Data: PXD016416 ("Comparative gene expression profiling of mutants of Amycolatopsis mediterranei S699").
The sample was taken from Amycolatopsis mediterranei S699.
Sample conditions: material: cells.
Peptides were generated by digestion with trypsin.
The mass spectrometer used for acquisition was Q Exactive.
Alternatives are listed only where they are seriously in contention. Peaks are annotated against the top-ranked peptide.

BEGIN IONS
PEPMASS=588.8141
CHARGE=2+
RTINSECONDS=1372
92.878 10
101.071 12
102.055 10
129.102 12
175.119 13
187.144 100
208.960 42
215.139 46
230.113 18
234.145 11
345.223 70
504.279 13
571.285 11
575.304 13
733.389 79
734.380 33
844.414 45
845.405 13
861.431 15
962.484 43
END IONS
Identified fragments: 101.071 [immonium Q], 129.102 [y1-H2O], 187.144 [a2], 215.139 [b2], 230.113 [TQ internal], 504.279 [y5], 575.304 [y6], 733.389 [y8], 844.414 [y9-NH3], 861.431 [y9], 962.484 [y10]
Proposed sequence: TLTQGTASAQAK
How sure: 90%
Precursor error: -0.8 ppm; Matched intensity: 65%; Cleavages seen: 5 of 11; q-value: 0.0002; From protein: Peptidase (RAM_47415, A0A9R0P7U6); Organism: Amycolatopsis mediterranei; Neutral mass: 1175.614 Da; Order taken from the database: T1-L2, G5-T6, S8-K12